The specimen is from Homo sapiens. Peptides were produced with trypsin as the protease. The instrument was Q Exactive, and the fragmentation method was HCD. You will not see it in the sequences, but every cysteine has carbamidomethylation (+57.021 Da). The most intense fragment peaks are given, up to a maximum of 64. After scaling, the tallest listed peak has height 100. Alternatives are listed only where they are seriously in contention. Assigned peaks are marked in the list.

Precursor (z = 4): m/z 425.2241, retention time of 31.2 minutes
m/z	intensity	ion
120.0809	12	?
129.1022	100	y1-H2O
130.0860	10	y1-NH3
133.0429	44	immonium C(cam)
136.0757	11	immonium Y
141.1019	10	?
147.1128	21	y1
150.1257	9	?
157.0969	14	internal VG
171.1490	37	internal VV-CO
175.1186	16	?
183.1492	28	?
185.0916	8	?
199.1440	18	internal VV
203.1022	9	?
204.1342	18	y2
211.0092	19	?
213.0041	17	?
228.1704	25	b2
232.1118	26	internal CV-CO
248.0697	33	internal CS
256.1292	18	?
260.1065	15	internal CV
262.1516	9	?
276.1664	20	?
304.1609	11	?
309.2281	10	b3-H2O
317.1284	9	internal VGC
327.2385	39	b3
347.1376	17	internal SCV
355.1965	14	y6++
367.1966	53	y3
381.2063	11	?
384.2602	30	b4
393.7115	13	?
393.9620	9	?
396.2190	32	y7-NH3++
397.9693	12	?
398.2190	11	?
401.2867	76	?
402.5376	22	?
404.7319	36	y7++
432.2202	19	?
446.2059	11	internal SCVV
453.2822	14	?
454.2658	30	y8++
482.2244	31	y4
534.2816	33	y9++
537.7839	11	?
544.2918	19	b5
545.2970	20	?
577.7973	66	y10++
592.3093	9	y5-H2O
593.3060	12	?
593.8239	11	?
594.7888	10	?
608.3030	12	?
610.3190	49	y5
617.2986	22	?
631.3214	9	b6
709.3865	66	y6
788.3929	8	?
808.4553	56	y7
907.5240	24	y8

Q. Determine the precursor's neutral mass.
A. The expression (m/z − 1.00728) × 4 evaluates to 1696.867 Da.

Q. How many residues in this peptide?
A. Length: 15 residues.

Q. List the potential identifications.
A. KVVGCSCVVVKDYGK - secure